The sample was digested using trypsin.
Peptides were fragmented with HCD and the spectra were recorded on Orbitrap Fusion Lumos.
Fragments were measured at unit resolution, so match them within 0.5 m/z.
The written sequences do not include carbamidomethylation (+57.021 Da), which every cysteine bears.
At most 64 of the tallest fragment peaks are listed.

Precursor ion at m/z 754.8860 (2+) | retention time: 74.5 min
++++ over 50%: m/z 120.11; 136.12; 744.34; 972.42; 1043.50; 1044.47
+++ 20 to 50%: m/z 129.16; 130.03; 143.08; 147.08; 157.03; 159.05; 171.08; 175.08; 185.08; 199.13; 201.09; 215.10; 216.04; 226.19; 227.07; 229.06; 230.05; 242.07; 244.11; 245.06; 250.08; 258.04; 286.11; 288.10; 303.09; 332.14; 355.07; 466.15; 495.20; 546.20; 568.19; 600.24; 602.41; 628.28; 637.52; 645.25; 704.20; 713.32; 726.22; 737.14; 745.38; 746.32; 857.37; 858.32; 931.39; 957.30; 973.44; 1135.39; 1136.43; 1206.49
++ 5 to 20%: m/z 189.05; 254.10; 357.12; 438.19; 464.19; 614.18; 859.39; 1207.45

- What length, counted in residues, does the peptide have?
  It contains 13 residues.

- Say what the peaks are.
  136.12 immonium Y
157.03 y1-H2O
171.08 b2-H2O
175.08 y1
189.05 b2
286.11 b3-NH3
288.10 y2
303.09 b3
438.19 a4
466.15 b4
546.20 y4
628.28 y5-NH3
645.25 y5
744.34 y6
857.37 y7
858.32 y7 iso1
972.42 y8
973.44 y8 iso1
1043.50 y9
1044.47 y9 iso1
1206.49 y10
1207.45 y10 iso1

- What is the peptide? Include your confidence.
  STNYADLVVEEIR
P(correct): 99%

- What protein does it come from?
  Peroxisomal multifunctional enzyme type 2 (A0A913Y5X7), residues 51 to 63.

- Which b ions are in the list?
  b2, b3 and b4.